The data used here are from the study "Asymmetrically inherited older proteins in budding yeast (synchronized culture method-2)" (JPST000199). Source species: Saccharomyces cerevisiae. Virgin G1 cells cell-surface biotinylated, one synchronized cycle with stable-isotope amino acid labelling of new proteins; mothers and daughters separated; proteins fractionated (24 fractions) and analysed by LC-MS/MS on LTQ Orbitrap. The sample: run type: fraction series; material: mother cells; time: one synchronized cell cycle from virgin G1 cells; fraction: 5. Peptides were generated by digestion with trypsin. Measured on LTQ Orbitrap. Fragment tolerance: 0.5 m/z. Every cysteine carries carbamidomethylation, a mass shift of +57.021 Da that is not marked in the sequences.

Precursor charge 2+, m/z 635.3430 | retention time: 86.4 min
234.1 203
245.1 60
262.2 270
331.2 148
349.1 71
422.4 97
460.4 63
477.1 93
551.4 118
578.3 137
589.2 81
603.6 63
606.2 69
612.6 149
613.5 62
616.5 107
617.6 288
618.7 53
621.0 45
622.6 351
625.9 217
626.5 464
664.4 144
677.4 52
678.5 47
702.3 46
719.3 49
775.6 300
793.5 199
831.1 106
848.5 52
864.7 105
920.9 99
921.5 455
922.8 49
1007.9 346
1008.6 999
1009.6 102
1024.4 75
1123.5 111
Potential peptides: {"NFSGAEIEGLVK[Label:13C(6)]": "99%"}
Mods: a heavy SILAC label on K12; Calculated monoisotopic mass: 1268.6708 Da; Matched intensity: 61%; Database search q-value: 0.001; Protein: Vesicular-fusion protein SEC18 (SEC18, P18759); Location: 456-467; Order taken from the database: N1-F2, G9-K12
Ions assigned: 422.4 y_4+; 551.4 y_5+; 664.4 y_6+; 793.5 y_7+; 864.7 y_8+; 921.5 y_9+; 1008.6 y_10+; 262.2 b_2+; 349.1 b_3+; 477.1 b_5+; 606.2 b_6+; 719.3 b_7+; 848.5 b_8+; 245.1 b_2-NH3+; 331.2 b_3-H2O+; 589.2 b_6-NH3+; 702.3 b_7-NH3+; 234.1 a_2+; 578.3 y_11++ or a_6+; 626.5 p-H2O++; 1009.6 y_10+ iso1